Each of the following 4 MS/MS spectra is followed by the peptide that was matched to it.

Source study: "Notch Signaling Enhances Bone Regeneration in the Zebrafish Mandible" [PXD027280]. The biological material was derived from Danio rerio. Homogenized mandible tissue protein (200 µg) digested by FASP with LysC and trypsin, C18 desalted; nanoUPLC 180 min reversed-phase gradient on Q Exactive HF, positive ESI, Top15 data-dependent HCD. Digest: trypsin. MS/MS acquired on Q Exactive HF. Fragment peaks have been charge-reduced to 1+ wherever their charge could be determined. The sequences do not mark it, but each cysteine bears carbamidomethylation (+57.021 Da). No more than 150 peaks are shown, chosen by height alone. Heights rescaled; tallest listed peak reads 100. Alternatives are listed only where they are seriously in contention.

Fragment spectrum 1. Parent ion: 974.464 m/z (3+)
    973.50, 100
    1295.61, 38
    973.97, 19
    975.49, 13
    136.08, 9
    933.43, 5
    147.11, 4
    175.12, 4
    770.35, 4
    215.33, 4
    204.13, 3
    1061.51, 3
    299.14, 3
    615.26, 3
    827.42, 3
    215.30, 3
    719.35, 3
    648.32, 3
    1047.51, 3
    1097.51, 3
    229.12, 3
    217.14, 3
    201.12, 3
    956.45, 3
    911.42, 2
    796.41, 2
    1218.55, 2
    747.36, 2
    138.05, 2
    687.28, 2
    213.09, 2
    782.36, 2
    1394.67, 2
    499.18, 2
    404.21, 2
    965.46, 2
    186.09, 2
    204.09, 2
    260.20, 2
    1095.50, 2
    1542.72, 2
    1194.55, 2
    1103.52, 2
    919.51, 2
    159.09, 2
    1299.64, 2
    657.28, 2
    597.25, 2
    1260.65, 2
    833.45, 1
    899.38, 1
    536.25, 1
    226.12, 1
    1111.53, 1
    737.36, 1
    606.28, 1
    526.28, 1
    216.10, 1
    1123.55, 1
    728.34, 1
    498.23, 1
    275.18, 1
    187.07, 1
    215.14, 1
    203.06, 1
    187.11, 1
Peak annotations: imm W (159.09) | y_1+ (175.12) | internal GE (187.07) | a_2+ (201.12) | internal SD (203.06) | internal TI (215.14) | b_2+ (229.12) | y_4+ (498.23) | internal PVESSD (615.26) | y_11++ (648.32) | b_7+ (687.28) | b_8-H2O+ (782.36) | y_7+ (796.41) | y_8+ (911.42) | y_19++ (1061.51) | y_9+ (1097.51) | b_12-H2O+ (1194.55) | y_11+ (1295.61) | y_12+ (1394.67)
Call: VENGEGTIPVESSDIVPTWDGIQHGER
Confidence: probable
Theoretical neutral mass: 2920.3839 Da
Cleavages seen: 10 of 26

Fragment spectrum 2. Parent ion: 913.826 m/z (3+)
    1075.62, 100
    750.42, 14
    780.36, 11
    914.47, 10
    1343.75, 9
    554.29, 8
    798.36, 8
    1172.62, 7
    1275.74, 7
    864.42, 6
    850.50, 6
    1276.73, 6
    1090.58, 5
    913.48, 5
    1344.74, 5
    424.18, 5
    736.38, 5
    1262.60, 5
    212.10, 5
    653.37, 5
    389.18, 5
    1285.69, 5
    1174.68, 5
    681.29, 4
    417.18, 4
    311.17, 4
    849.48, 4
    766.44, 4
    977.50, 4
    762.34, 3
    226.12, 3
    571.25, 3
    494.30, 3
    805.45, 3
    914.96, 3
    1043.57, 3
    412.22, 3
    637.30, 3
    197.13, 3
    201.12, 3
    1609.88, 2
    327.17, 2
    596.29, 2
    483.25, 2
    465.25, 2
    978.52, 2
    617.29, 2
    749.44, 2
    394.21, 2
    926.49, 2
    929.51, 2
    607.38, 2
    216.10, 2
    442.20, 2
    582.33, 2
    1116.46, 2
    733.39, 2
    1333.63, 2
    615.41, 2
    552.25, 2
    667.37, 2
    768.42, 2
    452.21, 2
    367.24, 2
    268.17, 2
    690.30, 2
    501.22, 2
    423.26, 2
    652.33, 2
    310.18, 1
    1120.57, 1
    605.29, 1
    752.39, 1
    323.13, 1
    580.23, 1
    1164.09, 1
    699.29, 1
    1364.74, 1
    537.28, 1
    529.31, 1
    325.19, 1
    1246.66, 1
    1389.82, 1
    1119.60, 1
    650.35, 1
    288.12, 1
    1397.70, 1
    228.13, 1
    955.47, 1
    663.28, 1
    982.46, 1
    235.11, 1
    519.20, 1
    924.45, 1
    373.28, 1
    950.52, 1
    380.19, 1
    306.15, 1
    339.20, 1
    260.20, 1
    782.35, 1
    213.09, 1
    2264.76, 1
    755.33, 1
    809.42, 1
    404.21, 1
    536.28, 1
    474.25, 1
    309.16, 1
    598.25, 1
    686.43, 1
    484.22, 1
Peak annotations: internal VP (197.13) | internal TV (201.12) | b_2-H2O+ (213.09) | internal NT (216.10) | internal PQ (226.12) | b_3+ (288.12) | internal TGF (306.15) | internal PQT-H2O (309.16) | y_2+ (310.18) | internal PVN (311.17) | internal VPQ (325.19) | internal PQT (327.17) | internal PVNT (412.22) | b_4-H2O+ (417.18) | y_3+ (423.26) | internal PVNTA (483.25) | y_4+ (494.30) | y_10-H2O++ (529.31) | internal PVNTAA (554.29) | b_5-H2O+ (580.23) | internal PQTAAL (582.33) | b_5+ (598.25) | y_5+ (607.38) | b_6-H2O+ (681.29) | b_6+ (699.29) | y_7+ (749.44) | b_7-H2O+ (780.36) | b_7+ (798.36) | y_8+ (850.50) | y_10+ (1075.62) | y_11+ (1174.68) | y_24-NH3++ (1246.66) | b_12-H2O+ (1262.60) | y_12+ (1275.74) | b_13-H2O+ (1333.63)
Call: ETGFYTVPVNTAALTVPQTAALALYK
Confidence: probable
Theoretical neutral mass: 2738.4531 Da
Cleavages seen: 13 of 25

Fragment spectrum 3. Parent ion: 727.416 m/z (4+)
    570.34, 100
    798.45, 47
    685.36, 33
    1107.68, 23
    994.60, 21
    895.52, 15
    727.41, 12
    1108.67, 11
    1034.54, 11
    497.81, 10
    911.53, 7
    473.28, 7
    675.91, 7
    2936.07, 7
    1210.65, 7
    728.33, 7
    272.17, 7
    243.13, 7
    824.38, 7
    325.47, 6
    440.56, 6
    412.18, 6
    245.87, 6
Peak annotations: internal LE (243.13) | y_4+ (473.28) | b_10++ (497.81) | y_5+ (570.34) | y_6+ (685.36) | precursor++++ (727.41) | y_7+ (798.45) | b_9+ (895.52) | y_8+ (911.53) | b_10+ (994.60) | b_11+ (1107.68)
Call: GILRPGTSLVLLEAQAATGFIIDPIANR
Confidence: probable
Theoretical neutral mass: 2905.6389 Da
Cleavages seen: 8 of 27

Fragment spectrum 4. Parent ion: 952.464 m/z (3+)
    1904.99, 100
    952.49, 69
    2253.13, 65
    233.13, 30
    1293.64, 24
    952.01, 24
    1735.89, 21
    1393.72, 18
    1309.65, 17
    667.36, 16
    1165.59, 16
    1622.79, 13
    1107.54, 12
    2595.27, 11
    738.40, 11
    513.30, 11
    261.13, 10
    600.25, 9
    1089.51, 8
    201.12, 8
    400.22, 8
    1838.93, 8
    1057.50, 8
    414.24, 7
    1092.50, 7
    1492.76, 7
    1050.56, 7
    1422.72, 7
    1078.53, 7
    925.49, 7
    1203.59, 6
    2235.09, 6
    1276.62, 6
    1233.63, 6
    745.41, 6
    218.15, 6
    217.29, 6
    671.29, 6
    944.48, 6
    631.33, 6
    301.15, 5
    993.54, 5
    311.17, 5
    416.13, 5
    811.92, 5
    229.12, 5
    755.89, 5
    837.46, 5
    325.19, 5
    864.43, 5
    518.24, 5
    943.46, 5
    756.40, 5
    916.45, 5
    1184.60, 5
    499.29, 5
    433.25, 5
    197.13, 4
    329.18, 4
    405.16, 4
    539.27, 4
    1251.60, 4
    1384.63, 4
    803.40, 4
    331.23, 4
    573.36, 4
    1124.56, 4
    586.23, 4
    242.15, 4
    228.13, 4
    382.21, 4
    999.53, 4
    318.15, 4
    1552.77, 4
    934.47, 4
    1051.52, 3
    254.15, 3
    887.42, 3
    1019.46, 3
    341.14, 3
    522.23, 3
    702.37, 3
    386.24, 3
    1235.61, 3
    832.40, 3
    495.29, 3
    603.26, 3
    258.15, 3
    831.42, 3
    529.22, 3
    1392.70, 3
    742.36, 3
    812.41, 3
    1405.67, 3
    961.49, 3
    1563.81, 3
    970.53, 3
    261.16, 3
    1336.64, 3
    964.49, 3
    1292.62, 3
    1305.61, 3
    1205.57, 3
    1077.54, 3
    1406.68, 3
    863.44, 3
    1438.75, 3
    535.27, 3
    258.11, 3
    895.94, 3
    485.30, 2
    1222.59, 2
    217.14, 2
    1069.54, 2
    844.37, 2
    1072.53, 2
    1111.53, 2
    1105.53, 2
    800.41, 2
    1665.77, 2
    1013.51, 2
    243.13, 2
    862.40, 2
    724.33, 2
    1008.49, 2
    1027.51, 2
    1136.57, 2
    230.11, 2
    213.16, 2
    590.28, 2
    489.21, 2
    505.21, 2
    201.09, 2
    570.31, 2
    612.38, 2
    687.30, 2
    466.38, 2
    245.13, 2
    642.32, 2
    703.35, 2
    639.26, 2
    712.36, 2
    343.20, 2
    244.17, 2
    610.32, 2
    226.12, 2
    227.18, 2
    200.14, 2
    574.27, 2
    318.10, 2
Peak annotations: b_2-CH4SO+ (197.13) | y_2-H2O+ (200.14) | y_2-NH3+ (201.12) | y_2+ (218.15) | internal IGG (228.13) | a_2+ (233.13) | b_3-CH4SO+ (254.15) | b_2+ (261.13) | b_4-CH4SO+ (311.17) | b_3+ (318.15) | y_3+ (331.23) | internal PCF (405.16) | b_5+ (489.21) | internal PCFI (518.24) | y_5+ (573.36) | b_6-NH3+ (586.23) | b_6+ (603.26) | internal PCFII (631.33) | y_13-NH3++ (703.35) | y_7+ (745.41) | y_15-NH3++ (803.40) | y_15++ (811.92) | y_19-H2O++ (1069.54) | y_19++ (1078.53) | y_10-NH3+ (1107.54) | y_10+ (1124.56) | y_11-NH3+ (1235.61) | y_12-NH3+ (1292.62) | y_12+ (1309.65) | y_13+ (1422.72) | y_15+ (1622.79) | y_16+ (1735.89) | y_20-H2O+ (2235.09) | y_20+ (2253.13) | y_24+ (2595.27)
Call: M(+15.99)IGGNNPCFIIAEIGQNHQGDIEIAK
Confidence: confident
Theoretical neutral mass: 2854.3742 Da
Cleavages seen: 14 of 25